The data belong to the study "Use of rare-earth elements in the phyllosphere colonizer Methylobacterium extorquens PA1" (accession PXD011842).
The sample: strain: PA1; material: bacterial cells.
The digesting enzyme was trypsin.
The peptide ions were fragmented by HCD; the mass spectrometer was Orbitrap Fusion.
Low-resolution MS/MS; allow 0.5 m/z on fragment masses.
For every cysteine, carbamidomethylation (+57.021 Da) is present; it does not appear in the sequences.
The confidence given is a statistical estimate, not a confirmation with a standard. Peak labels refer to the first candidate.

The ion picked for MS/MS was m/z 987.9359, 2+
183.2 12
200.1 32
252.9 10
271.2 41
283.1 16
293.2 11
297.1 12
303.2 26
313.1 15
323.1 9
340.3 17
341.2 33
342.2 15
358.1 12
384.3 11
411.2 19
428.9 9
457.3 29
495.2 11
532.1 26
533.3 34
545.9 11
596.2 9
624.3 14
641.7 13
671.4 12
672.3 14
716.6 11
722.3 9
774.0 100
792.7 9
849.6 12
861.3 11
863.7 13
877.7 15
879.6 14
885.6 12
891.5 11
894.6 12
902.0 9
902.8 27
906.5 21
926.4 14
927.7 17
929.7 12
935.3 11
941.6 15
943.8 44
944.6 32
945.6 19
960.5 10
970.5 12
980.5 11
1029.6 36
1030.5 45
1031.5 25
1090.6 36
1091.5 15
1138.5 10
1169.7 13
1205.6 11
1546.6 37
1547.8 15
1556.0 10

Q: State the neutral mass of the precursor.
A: 1973.857 Da, from (m/z − 1.00728) × 2.

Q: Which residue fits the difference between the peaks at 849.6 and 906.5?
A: A gap of 56.9 fits glycine (G), residue mass 57.0.

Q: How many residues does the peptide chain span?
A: Residue count: 20.

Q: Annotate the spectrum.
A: {"183.2": "b2-NH3", "200.1": "b2", "271.2": "b3", "303.2": "y3", "340.3": "b4-H2O", "341.2": "b4-NH3", "358.1": "b4", "384.3": "y4-H2O", "411.2": "b5-H2O", "533.3": "y5", "545.9": "y11 2+", "774.0": "y15 2+", "849.6": "y8", "879.6": "y18-H2O 2+", "906.5": "y9", "1090.6": "y11", "1091.5": "y11 isotope", "1205.6": "y12", "1546.6": "y15", "1547.8": "y15 isotope"}

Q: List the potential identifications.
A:
#1 AQASAPEDDPSGNAMMVAGR - 99%

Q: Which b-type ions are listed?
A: b2, b3 and b4.

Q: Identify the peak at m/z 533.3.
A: The ion y5 gives the peak at m/z 533.3; it corresponds to the last 5 residues (MVAGR), charge 1+.

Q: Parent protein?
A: Uncharacterized protein (TK0001_3365, A0A2N9ARG0), residues 214 to 233; the same sequence is also encoded elsewhere (other genes: 1).